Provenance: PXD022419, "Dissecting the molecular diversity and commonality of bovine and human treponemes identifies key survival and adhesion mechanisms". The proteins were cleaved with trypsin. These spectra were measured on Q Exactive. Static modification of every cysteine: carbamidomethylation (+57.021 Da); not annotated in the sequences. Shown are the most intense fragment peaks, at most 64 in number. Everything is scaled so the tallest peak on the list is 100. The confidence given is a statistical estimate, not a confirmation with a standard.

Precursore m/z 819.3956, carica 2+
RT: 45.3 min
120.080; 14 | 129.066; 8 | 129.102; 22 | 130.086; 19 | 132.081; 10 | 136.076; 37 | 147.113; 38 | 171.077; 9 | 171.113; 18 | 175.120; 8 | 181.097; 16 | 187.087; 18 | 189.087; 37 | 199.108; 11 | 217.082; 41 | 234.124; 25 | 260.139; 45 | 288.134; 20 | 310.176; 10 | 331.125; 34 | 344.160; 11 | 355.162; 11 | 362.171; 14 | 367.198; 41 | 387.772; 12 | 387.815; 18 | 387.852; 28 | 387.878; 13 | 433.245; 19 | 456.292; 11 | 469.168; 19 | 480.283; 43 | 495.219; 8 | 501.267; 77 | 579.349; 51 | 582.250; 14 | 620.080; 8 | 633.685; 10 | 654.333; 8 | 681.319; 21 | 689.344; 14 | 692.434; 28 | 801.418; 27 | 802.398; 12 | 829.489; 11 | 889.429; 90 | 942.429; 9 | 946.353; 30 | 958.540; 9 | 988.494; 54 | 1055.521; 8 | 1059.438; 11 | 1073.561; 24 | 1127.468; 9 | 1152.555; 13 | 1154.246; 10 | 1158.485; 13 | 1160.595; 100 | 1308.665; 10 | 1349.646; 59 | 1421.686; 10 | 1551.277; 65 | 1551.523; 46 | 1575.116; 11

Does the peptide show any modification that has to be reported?
The answer is no.

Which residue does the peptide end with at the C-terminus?
Lysine (K).

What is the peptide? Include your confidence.
SENFSDEHIVLGYK
How sure: 99%

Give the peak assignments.
147.113 -> y1, 310.176 -> y2, 367.198 -> y3, 480.283 -> y4, 579.349 -> y5, 692.434 -> y6, 829.489 -> y7, 958.540 -> y8, 1073.561 -> y9, 1160.595 -> y10, 654.333 -> y11++, 217.082 -> b2, 331.125 -> b3, 946.353 -> b8, 1059.438 -> b9, 129.102 -> y1-H2O, 130.086 -> y1-NH3, 189.087 -> a2, 433.245 -> int. VLGY, 469.168 -> int. SDEH, 495.219 -> int. DEHI, 120.080 -> Imm-F, 136.076 -> Imm-Y
Apparently also in the isolation window: TWPTYVAESTPQEK, charge 2, m/z 818.90; its peaks: 288.134 -> b2, 501.267 -> y4, 689.344 -> y6, 889.429 -> y8, 988.494 -> y9